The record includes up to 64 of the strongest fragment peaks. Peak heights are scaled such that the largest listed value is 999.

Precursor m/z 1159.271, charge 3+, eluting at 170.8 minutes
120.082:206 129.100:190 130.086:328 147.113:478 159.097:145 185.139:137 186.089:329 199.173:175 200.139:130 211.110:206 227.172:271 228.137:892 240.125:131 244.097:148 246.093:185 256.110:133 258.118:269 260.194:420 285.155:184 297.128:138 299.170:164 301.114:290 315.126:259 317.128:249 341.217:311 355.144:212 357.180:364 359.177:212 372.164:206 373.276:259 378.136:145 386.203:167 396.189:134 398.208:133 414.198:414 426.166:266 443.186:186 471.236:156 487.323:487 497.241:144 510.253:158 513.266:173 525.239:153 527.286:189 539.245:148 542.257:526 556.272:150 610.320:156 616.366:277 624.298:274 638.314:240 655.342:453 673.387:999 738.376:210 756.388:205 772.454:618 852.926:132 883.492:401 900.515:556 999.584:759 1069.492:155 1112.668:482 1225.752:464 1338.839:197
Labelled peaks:
ion	m/z
imm F	120.082
y1-NH3	130.086
y1	147.113
NA internal	186.089
a2	200.139
b2-NH3	211.110
b2	228.137
NM internal	246.093
y2	260.194
VAN internal	285.155
NAL internal	299.170
GEN internal	301.114
ANM internal	317.128
LVQ internal	341.217
b3	357.180
NMI internal	359.177
QVGE internal	414.198
QENA internal	443.186
y4	487.323
b5	542.257
y5	616.366
b6-NH3	638.314
b6	655.342
y6	673.387
b7-H2O	738.376
b7	756.388
y7	772.454
y8-NH3	883.492
y8	900.515
y9	999.584
y10	1112.668
y11	1225.752
y12	1338.839
Rank 1: VQENALTGTATTFDDASVANMILLVQVGENLLK
Confidence in the match: secure
PTMs: none
Chemical formula: C151H251N39O52S
Theoretical neutral mass: 3474.7916 Da
Intensity explained: 69%
Backbone bonds with an ion: 16 of 32

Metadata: Biological source: Solanum tuberosum. The study compares tuber proteomes of potato cultivars and diploid Solanum hybrid clones that are highly resistant or susceptible to the soft-rot bacterium Dickeya solani. Tubers were wounded and inoculated with bacteria, mock-inoculated with water, or left intact, and sampled 8 hours later for label-free proteomics. Sample conditions: material: tuber tissue. Digestion enzyme: trypsin. Acquisition was done on Q Exactive.